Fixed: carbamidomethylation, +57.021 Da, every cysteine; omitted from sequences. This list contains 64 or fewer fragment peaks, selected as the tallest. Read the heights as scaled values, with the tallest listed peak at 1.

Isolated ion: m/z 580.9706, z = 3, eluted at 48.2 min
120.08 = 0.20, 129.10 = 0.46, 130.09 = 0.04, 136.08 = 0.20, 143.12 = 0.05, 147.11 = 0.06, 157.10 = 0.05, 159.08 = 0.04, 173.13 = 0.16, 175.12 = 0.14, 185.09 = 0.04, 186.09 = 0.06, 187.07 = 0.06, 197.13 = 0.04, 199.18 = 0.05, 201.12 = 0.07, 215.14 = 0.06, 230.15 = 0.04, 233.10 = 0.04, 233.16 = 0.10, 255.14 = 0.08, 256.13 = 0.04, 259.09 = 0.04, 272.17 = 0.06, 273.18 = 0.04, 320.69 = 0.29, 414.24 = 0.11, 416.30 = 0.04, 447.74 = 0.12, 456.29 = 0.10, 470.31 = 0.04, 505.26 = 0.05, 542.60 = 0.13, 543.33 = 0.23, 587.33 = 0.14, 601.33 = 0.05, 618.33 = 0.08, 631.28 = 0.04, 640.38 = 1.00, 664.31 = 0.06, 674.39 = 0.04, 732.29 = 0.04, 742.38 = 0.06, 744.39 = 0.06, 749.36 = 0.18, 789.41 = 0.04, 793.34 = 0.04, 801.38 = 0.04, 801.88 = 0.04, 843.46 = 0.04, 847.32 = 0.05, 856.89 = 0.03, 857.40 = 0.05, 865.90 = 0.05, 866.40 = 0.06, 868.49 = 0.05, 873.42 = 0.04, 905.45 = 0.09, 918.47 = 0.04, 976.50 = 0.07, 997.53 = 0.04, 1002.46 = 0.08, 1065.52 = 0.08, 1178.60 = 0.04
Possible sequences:
  MEKNQLEEVPSALPR	99%
Modifications: none; Chemical formula: C74H125N21O25S; Cleavages seen: 9 of 14; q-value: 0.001; Source protein: Prolargin (PRELP, P51888); Position in protein: 157-171; Protein's organism: Homo sapiens; Neutral mass: 1739.890 Da; Stretches of unproven order: M1-Q5, A12-L13
Fragment matches:
y6	640.38
y6^2+	320.69
y5	543.33
y1	175.12
y4	456.29
b8	1002.46
y2-NH3	255.14
y2	272.17
y8	868.49
b7	873.42
b5	631.28
a2	233.10
internal PSA	256.13
y9	997.53

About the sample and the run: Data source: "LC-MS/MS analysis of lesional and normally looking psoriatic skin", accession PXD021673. Organism: Homo sapiens. Recorded for this sample: material: healthy skin; clinical group: healthy volunteer. The enzyme used for digestion was trypsin. Fragmentation by HCD; spectra measured on Q Exactive.